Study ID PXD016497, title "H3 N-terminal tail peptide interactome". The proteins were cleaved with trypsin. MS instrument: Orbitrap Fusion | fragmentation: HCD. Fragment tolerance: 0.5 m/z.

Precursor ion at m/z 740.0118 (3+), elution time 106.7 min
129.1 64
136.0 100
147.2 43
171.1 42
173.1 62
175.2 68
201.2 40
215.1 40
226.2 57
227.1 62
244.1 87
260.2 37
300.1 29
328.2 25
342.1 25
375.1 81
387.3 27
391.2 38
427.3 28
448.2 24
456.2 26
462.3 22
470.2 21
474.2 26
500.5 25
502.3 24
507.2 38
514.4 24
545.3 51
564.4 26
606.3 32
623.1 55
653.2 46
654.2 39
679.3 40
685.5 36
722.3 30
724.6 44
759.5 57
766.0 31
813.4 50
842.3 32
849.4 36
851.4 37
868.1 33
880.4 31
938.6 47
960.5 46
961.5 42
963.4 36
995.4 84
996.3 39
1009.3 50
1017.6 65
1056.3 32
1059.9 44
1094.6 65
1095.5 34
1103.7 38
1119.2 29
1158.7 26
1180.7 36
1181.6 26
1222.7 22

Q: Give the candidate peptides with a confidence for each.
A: MENFTPEFQVGDGIFMDLK - near certain, 99%

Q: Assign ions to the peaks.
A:
- y(1)+, 147.2
- y(2)+, 260.2
- y(5)+, 653.2
- y(8)+, 938.6
- y(8)++, 470.2
- y(9)+, 995.4
- y(10)+, 1094.6
- y(11)+, 1222.7
- y(12)++, 685.5
- b(5)+, 623.1
- y(1)-H2O+, 129.1
- y(3)+ or b(3)+, 375.1
- b(7)+ or y(15)++, 849.4
- y(10)+ isotope, 1095.5

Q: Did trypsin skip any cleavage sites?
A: There are none.